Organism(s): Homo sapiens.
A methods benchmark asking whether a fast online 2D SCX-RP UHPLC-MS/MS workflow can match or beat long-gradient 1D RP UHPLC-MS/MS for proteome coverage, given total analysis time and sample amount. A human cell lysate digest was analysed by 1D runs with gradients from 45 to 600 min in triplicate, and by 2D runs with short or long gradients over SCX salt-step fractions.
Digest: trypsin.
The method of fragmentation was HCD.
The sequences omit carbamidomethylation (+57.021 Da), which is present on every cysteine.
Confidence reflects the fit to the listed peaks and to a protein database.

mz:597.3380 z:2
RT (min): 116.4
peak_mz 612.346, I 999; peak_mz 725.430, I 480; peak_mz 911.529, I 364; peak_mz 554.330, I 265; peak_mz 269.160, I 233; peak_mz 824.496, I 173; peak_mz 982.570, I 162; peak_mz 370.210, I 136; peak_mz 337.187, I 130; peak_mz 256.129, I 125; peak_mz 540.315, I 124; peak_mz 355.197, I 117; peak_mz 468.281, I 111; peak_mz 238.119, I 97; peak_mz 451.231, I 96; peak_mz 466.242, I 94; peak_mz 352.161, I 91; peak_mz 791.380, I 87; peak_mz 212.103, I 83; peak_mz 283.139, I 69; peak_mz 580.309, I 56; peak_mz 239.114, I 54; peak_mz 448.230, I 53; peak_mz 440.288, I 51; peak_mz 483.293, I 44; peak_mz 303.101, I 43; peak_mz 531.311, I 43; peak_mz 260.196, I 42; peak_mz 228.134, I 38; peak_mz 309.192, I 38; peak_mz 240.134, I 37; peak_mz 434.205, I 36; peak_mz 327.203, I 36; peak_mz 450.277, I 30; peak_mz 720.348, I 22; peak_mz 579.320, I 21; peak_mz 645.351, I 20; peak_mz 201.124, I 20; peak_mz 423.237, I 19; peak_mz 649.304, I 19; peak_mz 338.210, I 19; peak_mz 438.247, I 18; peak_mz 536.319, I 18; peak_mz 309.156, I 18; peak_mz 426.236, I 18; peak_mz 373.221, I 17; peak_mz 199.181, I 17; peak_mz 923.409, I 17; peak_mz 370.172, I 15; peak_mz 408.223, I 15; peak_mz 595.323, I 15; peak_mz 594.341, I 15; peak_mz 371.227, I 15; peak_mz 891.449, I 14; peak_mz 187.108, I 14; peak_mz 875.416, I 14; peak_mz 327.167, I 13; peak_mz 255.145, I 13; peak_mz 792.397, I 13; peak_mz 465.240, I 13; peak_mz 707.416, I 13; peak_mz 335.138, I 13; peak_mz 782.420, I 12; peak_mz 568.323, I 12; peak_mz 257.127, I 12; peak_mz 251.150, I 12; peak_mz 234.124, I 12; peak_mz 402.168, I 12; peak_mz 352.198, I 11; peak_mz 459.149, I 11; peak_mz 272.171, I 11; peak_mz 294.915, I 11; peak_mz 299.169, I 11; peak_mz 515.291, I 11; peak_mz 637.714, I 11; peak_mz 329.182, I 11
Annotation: 187.108 = SV internal; 212.103 = b_2; 238.119 = PAS-H2O internal; 240.134 = PAA internal; 255.145 = a_3; 256.129 = PAS internal; 272.171 = y_2; 283.139 = b_3; 352.161 = b_4-H2O; 355.197 = PASV internal; 370.172 = b_4; 371.227 = ASVL internal; 373.221 = y_3; 451.231 = b_5-H2O; 468.281 = PASVL internal; 515.291 = y_5; 531.311 = y_11-H2O++; 540.315 = y_11++; 594.341 = y_6-H2O; 595.323 = y_6-NH3; 612.346 = y_6; 707.416 = y_7-H2O; 725.430 = y_7; 824.496 = y_8; 911.529 = y_9; 982.570 = y_10
Call: (carb)-APASVLPAATPR, probability 99%
Modifications: carbamylation on the N-terminus
Chemical formula: C52H88N16O16
Calculated mass: 1192.6564 Da
Error: +4.2 ppm
Backbone bonds with an ion: 9 of 11
Protein match: cAMP-dependent protein kinase type II-alpha regulatory subunit (PRKAR2A, P13861)
Order not shown by the fragments: P11-R12